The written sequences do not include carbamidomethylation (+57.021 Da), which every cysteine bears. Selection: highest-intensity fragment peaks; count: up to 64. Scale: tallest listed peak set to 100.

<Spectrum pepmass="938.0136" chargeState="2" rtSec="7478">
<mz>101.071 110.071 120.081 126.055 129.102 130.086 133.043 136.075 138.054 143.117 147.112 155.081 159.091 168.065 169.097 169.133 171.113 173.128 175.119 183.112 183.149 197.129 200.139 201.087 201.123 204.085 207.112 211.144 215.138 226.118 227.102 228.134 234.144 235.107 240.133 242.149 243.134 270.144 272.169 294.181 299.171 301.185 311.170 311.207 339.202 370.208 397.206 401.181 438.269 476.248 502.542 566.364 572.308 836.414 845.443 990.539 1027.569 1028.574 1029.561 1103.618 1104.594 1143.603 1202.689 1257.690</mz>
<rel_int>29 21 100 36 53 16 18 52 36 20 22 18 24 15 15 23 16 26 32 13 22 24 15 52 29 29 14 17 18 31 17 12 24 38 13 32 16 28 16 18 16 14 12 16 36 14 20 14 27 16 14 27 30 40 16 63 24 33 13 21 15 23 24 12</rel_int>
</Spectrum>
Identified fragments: b2 = 235.107, b4 = 476.248, b7 = 845.443, b10 = 1143.603, y2-H2O = 201.087, b5-NH3 = 572.308, a2 = 207.112, immonium Q = 101.071, immonium Y = 136.075
Interpretation: YALQLQQIQGLISSIEA (very weak, 30%)
Neutral mass: 1874.013 Da

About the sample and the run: Organisms in this study: Mycobacterium tuberculosis and Homo sapiens. The sample: extract: FASP tryptic digest. Digestion enzyme: trypsin. Precursors were fragmented using HCD; instrument: Q Exactive.